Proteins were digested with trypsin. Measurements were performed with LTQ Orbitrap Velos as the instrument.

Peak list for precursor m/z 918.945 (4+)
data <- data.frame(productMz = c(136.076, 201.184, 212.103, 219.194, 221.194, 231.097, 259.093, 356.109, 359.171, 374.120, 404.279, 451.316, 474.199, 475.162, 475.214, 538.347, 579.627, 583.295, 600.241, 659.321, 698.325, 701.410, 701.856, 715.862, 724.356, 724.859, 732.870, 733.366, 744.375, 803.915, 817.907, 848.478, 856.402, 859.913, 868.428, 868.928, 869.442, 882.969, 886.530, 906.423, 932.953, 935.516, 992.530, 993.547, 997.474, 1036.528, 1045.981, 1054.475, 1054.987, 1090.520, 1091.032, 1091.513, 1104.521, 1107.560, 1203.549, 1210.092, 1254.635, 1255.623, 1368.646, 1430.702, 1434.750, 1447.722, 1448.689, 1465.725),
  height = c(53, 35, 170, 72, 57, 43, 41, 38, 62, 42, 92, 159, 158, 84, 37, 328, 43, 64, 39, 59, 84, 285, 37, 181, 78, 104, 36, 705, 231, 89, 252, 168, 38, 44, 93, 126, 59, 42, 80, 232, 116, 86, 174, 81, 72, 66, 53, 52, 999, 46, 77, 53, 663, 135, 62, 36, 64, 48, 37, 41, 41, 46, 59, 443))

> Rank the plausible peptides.
[iTRAQ8plex]-YDDAHPLGSGIGFTEEDVPNFDGSFYSK[iTRAQ8plex], secure, 99%

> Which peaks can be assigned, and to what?
| m/z | ion |
|---|---|
| 136.076 | immonium Y |
| 212.103 | int PN |
| 231.097 | int TE |
| 259.093 | int EE |
| 356.109 | int EED-H2O |
| 359.171 | int PNF |
| 374.120 | int EED |
| 451.316 | y1 |
| 474.199 | int PNFD |
| 475.162 | int TEED |
| 538.347 | y2 |
| 583.295 | b2 |
| 659.321 | b10^2+ |
| 698.325 | b3 |
| 701.410 | y3 |
| 715.862 | b11^2+ |
| 724.356 | y10-H2O^2+ |
| 724.859 | y10-NH3^2+ |
| 733.366 | y10^2+ |
| 744.375 | b12^2+ |
| 817.907 | b13^2+ |
| 848.478 | y4 |
| 868.428 | b14^2+ |
| 868.928 | b14^2+ iso1 |
| 906.423 | b5 |
| 932.953 | b15^2+ |
| 935.516 | y5 |
| 992.530 | y6 |
| 997.474 | b16^2+ |
| 1045.981 | b17-H2O^2+ |
| 1054.987 | b17^2+ |
| 1090.520 | y7-NH3 |
| 1104.521 | b18^2+ |
| 1107.560 | y7 |
| 1254.635 | y8 |
| 1430.702 | b11 |
| 1447.722 | y10-H2O |
| 1448.689 | y10-NH3 |
| 1465.725 | y10 |

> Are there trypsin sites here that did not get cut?
Missed sites: 0.

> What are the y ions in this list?
y1, y2, y3, y4, y5, y6, y7, y8 and y10.

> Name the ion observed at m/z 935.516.
The annotation at m/z 935.516 is y5, which stands for the last 5 residues (SFYSK), charge 1+.